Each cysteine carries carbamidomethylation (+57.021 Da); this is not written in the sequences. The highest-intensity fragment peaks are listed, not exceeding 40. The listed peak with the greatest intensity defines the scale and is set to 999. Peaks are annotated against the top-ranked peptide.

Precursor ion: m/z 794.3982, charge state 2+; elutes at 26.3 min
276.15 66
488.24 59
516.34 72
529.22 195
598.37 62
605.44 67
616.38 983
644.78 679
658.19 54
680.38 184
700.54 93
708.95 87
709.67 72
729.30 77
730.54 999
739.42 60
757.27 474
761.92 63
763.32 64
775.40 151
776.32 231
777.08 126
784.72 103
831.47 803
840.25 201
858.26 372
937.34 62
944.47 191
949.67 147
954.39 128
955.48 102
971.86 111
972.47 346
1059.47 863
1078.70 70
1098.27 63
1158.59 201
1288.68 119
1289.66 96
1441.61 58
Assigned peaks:
ion	m/z
y_2 +TR	276.15
y_5 +PQD	616.38
y_6 +N	730.54
y_7 +T	831.47
y_8 +I	944.47
y_9 +D	1059.47
y_10 +V	1158.59
y_12 2+ +QM	709.67
b_5	529.22
b_7 +DI	757.27
b_8 +T	858.26
b_9 +N	972.47
y_5-H2O	598.37
y_12-H2O 2+	700.54
b_7-H2O	739.42
b_8-H2O	840.25
b_9-H2O	954.39
a_7	729.30
First choice: VAQMVDITNPQDTR (confidence 99%)
Chemical formula: C65H110N20O24S; Calculated monoisotopic mass: 1586.7723 Da; Error: +6.0 ppm; Matched intensity: 69%; Backbone bonds with an ion: 8 of 13; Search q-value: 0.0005; From protein: 3-aminobutyryl-CoA ammonia lyase (kal_1, A0A136WGP9); Order not shown by the fragments: V1-A2, Q3-M4, P10-D12, T13-R14

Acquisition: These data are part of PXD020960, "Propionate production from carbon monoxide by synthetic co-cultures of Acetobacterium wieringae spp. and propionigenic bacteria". Organisms in this study: Acetobacterium wieringae and Anaerotignum neopropionicum DSM 3847. Sample details: strain: Acetobacterium wieringae strain JM + Anaerotignum neopropionicum DSM 3847; material: cell pellet; treatment: carbon monoxide with 20 mM acetate; medium: basal medium with 1 mM formate, 0.1 g/L yeast extract, 20 mM acetate, CO/N2/CO2 (50:30:20) headspace; time: day 15; extract: SDS lysate, in-gel trypsin digest; fraction: gel slice 3. Protein cleavage by trypsin. Acquired on LTQ Orbitrap with CID. Expect fragment mass errors of up to 0.5 m/z.